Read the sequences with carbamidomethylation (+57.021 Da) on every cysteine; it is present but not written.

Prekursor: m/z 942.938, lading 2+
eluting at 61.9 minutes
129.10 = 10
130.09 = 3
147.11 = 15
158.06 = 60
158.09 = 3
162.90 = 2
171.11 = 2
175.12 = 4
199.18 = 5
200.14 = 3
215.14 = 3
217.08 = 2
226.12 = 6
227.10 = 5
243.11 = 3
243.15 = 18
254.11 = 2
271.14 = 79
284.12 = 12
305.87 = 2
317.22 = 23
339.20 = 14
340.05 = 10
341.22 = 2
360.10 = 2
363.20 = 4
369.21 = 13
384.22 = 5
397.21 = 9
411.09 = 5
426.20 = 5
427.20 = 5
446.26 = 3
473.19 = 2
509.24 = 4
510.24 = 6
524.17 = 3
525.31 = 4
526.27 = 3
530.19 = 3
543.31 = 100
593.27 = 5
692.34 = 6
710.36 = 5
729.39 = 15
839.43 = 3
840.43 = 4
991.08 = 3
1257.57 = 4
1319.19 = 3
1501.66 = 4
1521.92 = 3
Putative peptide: (carb)-NLIDEDGNNQWPEGLK [probable]
Molecular formula: C80H121N23O30
Calculated monoisotopic mass: 1883.8650 Da
Share of listed intensity explained: 75%
Backbone bonds with an ion: 9 of 15
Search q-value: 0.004
From protein: Importin-5 (Ipo5, Q8BKC5)
Order taken from the database: D4-E5, D6-Q10, G14-L15
Ions assigned:
| m/z | ion |
|---|---|
| 129.10 | y_1-H2O |
| 130.09 | y_1-NH3 |
| 147.11 | y_1 |
| 158.06 | b_1 |
| 171.11 | internal GL |
| 227.10 | internal PE |
| 243.11 | internal NQ |
| 243.15 | a_2 |
| 254.11 | b_2-NH3 |
| 271.14 | b_2 |
| 284.12 | internal PEG |
| 317.22 | y_3 |
| 360.10 | internal DED |
| 384.22 | b_3 |
| 397.21 | internal PEGL |
| 446.26 | y_4 |
| 473.19 | internal IDED |
| 525.31 | y_5-H2O |
| 543.31 | y_5 |
| 729.39 | y_6 |
| 839.43 | y_7-H2O |
| 840.43 | y_7-NH3 |
| 1257.57 | y_11 |
| 1501.66 | y_13 |

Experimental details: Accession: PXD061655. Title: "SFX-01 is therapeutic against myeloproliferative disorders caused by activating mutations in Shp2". The sample under study is from Mus musculus. CD11b+ bone marrow cells lysed in 8 M urea with phosphatase inhibitors; 110 µg protein trypsin-digested; desalting and TiO2 phosphopeptide enrichment on AssayMAP Bravo; nanoLC (60 min gradient) on Q Exactive Plus, data-dependent top15. The proteins underwent trypsin digestion.